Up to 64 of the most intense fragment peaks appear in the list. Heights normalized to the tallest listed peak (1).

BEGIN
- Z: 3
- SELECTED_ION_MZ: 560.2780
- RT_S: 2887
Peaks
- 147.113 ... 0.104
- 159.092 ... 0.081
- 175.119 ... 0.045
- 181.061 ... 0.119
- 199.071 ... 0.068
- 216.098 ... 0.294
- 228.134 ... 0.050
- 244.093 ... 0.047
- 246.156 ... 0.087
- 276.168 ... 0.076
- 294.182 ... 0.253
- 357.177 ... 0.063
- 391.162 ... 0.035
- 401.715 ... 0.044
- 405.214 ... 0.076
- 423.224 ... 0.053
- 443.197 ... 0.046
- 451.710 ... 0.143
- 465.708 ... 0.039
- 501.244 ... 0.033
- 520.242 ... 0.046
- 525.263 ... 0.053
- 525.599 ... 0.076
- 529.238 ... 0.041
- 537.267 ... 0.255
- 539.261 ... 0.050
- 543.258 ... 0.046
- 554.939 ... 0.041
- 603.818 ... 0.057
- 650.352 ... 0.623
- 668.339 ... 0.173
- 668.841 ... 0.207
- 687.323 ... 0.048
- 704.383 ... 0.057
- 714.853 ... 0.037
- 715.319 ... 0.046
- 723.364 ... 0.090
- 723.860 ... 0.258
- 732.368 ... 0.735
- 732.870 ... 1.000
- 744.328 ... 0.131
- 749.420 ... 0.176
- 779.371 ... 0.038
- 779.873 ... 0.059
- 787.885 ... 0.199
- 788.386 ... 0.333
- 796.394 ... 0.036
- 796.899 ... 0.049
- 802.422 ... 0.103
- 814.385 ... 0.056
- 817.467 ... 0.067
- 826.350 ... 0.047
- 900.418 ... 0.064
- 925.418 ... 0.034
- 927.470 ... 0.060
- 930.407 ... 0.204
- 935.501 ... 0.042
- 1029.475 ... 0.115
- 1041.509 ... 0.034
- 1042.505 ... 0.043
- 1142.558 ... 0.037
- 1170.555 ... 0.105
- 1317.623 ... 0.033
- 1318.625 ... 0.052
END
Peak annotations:
147.113  y1
159.092  Imm-W
199.071  b2-NH3
216.098  b2
228.134  int(LN)
244.093  int(NE)
276.168  y2-H2O
294.182  y2
357.177  int(LNE)
391.162  int(NEF)
405.214  y3-H2O
423.224  y3
465.708  b7^2
520.242  y4-NH3
529.238  int(QERD)
537.267  y4
603.818  y9^2
650.352  y5
668.339  y10^2
668.841  y10^2 isotope
723.364  y11-H2O^2
723.860  y11-NH3^2
732.368  y11^2
732.870  y11^2 isotope
744.328  b6
749.420  y6
787.885  y12-NH3^2
788.386  y12-NH3^2 isotope
796.394  y12^2
796.899  y12^2 isotope
930.407  b7
935.501  y7
1029.475  b8
1142.558  b9
Interpretation: SQQERDWVLNEFK
ID confidence: near certain
PTMs: none | Formula: C74H111N21O24 | Theoretical neutral mass: 1677.8111 Da | Precursor error: +0.6 ppm | Share of listed intensity explained: 77% | Backbone bonds with an ion: 11 of 12 | Protein match: Probable ATP-dependent RNA helicase DDX5 (DDX5, P17844) | Protein positions: 376-388 | Organism: Homo sapiens | Precursor neutral mass: 1677.812 Da

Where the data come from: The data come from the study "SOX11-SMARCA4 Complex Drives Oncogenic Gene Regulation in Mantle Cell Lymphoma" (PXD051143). Organism: Homo sapiens. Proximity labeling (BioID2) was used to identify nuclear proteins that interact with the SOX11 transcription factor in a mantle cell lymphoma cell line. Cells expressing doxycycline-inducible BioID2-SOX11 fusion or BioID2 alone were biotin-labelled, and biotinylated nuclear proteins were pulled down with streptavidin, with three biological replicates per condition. Protease for the digest: trypsin. Acquisition details: instrument Orbitrap Fusion Lumos, fragmentation HCD.